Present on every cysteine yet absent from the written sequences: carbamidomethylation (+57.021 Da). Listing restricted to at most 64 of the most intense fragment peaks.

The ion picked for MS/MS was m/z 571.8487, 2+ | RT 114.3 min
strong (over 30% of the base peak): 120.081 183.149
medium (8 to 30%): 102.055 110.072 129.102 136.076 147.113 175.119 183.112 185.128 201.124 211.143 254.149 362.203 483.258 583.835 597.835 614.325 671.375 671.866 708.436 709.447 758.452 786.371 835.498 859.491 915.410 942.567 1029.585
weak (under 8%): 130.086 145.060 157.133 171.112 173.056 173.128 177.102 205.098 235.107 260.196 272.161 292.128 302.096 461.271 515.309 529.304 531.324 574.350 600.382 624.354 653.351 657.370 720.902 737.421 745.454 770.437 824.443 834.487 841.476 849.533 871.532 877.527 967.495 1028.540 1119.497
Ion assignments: 175.119: y1 +R | 600.382: y5 | 758.452: y7 +SA | 871.532: y8 +L | 942.567: y9 +A | 1029.585: y10 +S | 515.309: y10++ | 201.124: b2 +LS | 272.161: b3 +A | 671.375: b7 | 183.112: b2-H2O | 254.149: b3-H2O | 653.351: b7-H2O | 173.128: a2
Candidate sequences:
1. LSALSAQAILR [almost certain]
PTMs: none; Chemical formula: C50H91N15O15; Calculated mass: 1141.6819 Da; Share of listed intensity explained: 20%; Bonds covered: 7 of 10; Neutral mass: 1141.683 Da
Likely also present: IGFSYLVSQK/2 at m/z 571.32, with 147.113: y1 | 171.112: b2 | 362.203: y3 | 461.271: y4 | 737.421: y6 | 1028.540: y9

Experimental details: For digestion, trypsin was used. The instrument in this experiment was Q Exactive.